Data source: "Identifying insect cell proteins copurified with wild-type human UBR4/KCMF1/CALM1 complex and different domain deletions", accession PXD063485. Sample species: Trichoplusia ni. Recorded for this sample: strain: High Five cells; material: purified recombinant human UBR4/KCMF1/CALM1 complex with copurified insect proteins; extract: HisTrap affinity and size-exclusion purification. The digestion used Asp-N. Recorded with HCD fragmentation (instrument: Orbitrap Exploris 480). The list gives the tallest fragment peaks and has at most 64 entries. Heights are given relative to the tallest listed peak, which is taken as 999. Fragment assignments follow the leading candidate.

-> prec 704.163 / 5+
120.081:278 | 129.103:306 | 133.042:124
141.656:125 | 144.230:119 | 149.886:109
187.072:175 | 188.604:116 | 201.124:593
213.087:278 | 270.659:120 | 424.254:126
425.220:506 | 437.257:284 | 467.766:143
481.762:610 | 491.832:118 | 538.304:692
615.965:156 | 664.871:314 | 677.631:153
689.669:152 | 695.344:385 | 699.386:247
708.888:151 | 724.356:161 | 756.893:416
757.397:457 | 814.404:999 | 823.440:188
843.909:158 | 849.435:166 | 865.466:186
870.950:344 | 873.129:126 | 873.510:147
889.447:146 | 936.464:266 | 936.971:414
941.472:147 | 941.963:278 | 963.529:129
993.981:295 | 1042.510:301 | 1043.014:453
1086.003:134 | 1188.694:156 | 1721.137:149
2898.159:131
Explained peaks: 120.081 (F immonium) | 201.124 (a2) | 213.087 (int(PD)) | 425.220 (b7++) | 481.762 (b8++) | 538.304 (b9++) | 664.871 (b12-H2O++) | 695.344 (y17+++) | 708.888 (b13-NH3++) | 724.356 (y18+++) | 756.893 (y12++) | 757.397 (y12++ M+1) | 814.404 (y13++) | 823.440 (b15++) | 849.435 (b7) | 870.950 (y14++) | 936.464 (y15++) | 936.971 (y15++ M+1) | 993.981 (y16++) | 1042.510 (y17++) | 1043.014 (y17++ M+1) | 1188.694 (b10)
Hits: {"DLHRQQAIILGTSPDMIDNAENRFKFSRML": "90%"}
Monoisotopic mass: 3515.7766 Da
Bonds covered: 11 of 29
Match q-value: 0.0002
From protein: Beta-galactosidase (LOC113504558, A0A7E5WQU6)
Observed mass: 3515.779 Da
Order taken from the database: D1-A7, G11-T12, N19-L30